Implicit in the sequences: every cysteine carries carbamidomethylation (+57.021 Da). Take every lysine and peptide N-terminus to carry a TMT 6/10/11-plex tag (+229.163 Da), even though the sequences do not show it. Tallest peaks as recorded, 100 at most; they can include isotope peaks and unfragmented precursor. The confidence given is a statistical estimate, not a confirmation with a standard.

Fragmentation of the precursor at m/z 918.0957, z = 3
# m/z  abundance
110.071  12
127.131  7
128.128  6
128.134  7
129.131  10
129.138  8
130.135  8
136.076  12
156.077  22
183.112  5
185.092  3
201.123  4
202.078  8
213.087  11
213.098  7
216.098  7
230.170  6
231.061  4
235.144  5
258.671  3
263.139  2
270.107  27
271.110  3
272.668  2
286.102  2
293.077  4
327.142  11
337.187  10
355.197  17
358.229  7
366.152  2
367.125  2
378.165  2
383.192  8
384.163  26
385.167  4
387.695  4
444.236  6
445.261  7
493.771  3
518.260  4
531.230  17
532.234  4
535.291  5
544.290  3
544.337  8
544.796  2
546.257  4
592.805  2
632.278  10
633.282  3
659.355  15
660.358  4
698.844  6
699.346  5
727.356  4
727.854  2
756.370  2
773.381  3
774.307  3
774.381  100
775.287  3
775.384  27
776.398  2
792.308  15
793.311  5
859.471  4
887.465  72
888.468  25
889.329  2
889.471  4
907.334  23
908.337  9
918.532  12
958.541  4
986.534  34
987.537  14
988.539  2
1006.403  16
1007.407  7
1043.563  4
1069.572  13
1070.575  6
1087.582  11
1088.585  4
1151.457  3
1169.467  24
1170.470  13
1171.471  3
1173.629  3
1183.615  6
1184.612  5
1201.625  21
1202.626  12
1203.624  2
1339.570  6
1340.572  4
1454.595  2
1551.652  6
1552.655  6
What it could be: {"QSVDDLVTNPDGIYVDCTFGGGGH": "99%"}
Molecular formula: C115[13C]4H179N30[15N]O42S; Share of listed intensity explained: 86%; Bonds covered: 20 of 23; Precursor neutral mass: 2751.265 Da; Termini: one end was not made by the enzyme; Stretches of unproven order: V3-D4, G12-I13
Fragment matches: immonium H 110.071, reporter ion 127.131, reporter ion 128.128, reporter ion 128.134, reporter ion 129.131, reporter ion 129.138, reporter ion 130.135, immonium Y 136.076, y1 156.077, VT-H2O internal 183.112, PD-CO internal 185.092, VT internal 201.123, PD internal 213.087, y2 213.098, TN internal 216.098, tag ion 230.170, DD internal 231.061, YV-CO internal 235.144, YV internal 263.139, PDG internal 270.107, PDG internal+i 271.110, y4 327.142, b1 358.229, YVD internal 378.165, PDGI internal 383.192, y5 384.163, y5+i 385.167, b2 445.261, y6 531.230, y6+i 532.234, PDGIY internal 546.257, y7 632.278, y7+i 633.282, b4 659.355, b4+i 660.358, b5-H2O 756.370, b5 774.381, b5+i 775.384, y8 792.308, y8+i 793.311, a6 859.471, b6 887.465, b6+i 888.468, y9-H2O 889.329, b6+2i 889.471, y9 907.334, y9+i 908.337, a7 958.541, b7 986.534, b7+i 987.537, b7+2i 988.539, y10 1006.403, y10+i 1007.407, b8-H2O 1069.572, b8-H2O+i 1070.575, b8 1087.582, b8+i 1088.585, y11-H2O 1151.457, y11 1169.467, y11+i 1170.470, y11+2i 1171.471, a9 1173.629, b9-H2O 1183.615, b9-H2O+i 1184.612, b9 1201.625, b9+i 1202.626, b9+2i 1203.624, y13 1339.570, y13+i 1340.572, y14 1454.595, y15 1551.652, y15+i 1552.655

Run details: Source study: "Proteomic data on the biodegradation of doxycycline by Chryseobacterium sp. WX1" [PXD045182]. The sample is from Chryseobacterium sp. P567. Cells lysed in 8 M urea/1% SDS with sonication, BCA quantified, reduced, alkylated, digested; peptides TMT-labelled, pooled, fractionated by high-pH C18 UPLC; fractions analysed on Orbitrap Exploris 480. Conditions of this sample: strain: WX1; material: cells; time: 24 h; medium: doxycycline degradation medium. The digest was prepared with trypsin. Instrument: Orbitrap Exploris 480; fragmentation: HCD.